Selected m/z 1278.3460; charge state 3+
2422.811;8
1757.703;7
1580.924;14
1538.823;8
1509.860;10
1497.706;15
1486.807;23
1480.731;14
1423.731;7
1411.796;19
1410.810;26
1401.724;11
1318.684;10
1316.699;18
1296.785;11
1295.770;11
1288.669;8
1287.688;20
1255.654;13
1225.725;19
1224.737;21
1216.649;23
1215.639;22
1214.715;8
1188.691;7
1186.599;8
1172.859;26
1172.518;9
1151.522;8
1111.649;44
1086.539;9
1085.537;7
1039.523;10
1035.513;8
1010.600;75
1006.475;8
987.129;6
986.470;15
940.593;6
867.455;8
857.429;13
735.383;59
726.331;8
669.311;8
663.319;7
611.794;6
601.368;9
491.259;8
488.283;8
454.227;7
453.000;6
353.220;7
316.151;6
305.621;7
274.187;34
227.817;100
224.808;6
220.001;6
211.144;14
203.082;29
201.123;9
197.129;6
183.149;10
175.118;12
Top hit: SLLEDEGIEVVASVDDGVQLLAAVDALTPQLAIVDVR (0.90)
Modified residues: none; Formula: C168H282N42O59; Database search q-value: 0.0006; Residues whose order the peaks leave open: S1-L2, L3-I8, V11-A12, S13-A23, P29-A32, V34-D35
Annotation:
175.118 → y1
201.123 → b2
274.187 → y2
488.283 → y4
601.368 → y5
669.311 → b6-H2O
726.331 → b7-H2O
857.429 → b8
986.470 → b9
1010.600 → y9
1085.537 → b10
1086.539 → b10 isotope
1111.649 → y10
1224.737 → y11
1255.654 → b12
1295.770 → y12
1296.785 → y12 isotope
1410.810 → y13
1423.731 → b14-H2O
1509.860 → y14

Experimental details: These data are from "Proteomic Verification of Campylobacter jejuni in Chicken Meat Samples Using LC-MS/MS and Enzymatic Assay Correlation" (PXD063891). Recorded for this sample: material: bacterial colonies isolated from retail chicken meat; medium: selective agar, microaerobic, 37 °C; extract: whole-cell lysate, in-gel trypsin digest. Proteins were digested with trypsin. These spectra were measured on Orbitrap Exploris 240.